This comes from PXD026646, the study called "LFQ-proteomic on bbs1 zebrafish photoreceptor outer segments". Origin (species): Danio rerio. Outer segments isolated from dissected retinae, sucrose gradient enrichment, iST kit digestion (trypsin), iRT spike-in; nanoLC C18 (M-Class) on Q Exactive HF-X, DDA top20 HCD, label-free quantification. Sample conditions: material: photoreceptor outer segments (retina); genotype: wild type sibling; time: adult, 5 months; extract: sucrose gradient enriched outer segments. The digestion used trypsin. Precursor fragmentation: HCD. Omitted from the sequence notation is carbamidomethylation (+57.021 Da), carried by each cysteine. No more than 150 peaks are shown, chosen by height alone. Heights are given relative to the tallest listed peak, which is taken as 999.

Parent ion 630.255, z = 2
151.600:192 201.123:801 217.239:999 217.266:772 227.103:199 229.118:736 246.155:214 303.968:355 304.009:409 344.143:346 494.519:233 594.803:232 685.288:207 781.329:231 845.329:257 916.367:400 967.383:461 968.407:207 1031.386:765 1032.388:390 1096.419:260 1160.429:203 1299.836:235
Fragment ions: a2 201.12, b2 229.12, y2 246.16, b3 344.14, y5 685.29, y6-CH4SO 781.33, y6 845.33, y7 916.37, y8-CH4SO 967.38, y8 1031.39, y8 isotope 1032.39, y9 1160.43
Proposed peptides:
* VEDACEM(ox)YAR (99%)
Formula: C50H78N14O20S2 | Monoisotopic mass: 1258.4958 Da | Cleavages seen: 6 of 9 | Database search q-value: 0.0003 | Measured neutral mass: 1258.495 Da | Stretches of unproven order: E6-Y8, A9-R10